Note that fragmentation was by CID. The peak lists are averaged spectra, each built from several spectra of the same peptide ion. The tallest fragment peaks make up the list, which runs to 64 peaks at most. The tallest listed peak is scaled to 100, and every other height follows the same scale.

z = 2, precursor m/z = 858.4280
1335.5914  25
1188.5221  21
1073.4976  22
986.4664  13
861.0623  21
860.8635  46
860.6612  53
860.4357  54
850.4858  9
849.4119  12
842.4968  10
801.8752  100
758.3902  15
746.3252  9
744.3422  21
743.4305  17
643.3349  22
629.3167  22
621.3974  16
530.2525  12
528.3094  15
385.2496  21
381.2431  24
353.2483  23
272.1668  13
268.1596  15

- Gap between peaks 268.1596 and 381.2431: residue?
  Gap 113.0835: leucine or isoleucine (L/I), residue mass 113.0841.

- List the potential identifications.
  LPGIFDSEIDEDIPR
Confidence: 0.99

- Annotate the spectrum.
  268.1596 b3 | 272.1668 y2 | 353.2483 a4 | 381.2431 b4 | 385.2496 y3 | 528.3094 b5 | 530.2525 internal PGIFD | 629.3167 y5 | 643.3349 b6 | 744.3422 y6 | 801.8752 y14^2+ | 849.4119 prec-H2O^2+ | 986.4664 y8 | 1073.4976 y9 | 1188.5221 y10 | 1335.5914 y11

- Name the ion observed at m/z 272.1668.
  The signal at m/z 272.1668 corresponds to y2, namely the last 2 residues (PR), charge 1+.